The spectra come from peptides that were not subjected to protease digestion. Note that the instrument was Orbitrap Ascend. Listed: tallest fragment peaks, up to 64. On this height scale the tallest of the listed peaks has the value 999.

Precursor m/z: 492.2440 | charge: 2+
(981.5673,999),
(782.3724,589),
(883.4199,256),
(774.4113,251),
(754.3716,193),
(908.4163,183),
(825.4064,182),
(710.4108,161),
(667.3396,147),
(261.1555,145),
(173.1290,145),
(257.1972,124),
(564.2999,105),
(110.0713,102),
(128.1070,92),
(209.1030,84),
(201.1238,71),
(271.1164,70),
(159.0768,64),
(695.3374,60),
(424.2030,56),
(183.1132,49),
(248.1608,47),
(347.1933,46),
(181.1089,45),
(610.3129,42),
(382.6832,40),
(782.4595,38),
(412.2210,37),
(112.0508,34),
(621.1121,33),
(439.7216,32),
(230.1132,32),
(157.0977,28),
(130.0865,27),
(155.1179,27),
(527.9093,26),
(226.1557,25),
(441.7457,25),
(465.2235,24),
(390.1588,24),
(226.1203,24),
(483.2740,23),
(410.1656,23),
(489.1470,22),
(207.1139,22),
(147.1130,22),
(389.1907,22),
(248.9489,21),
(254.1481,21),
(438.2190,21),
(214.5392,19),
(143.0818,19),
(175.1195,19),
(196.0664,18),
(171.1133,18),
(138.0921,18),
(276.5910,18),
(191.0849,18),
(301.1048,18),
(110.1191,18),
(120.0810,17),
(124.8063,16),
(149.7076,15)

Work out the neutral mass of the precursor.
The calculation (m/z − 1.00728) × 2 returns 982.473 Da.

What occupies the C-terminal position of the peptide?
K = lysine.

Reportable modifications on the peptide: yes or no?
No reportable modification.

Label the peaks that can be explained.
- y1, 147.1130
- y2, 248.1608
- y6, 610.3129
- y7, 667.3396
- y8, 754.3716
- y9, 825.4064
- b2, 159.0768
- b3, 230.1132
- y1-NH3, 130.0865
- y10-H2O 2+, 439.7216

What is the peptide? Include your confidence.
SAASGGAAYTK
P(correct): 99%
Probable second peptide in the scan: VTSMSTQTK [z=2] - b2 201.1238, y5 564.2999, y6 695.3374, y7 782.3724, y8 883.4199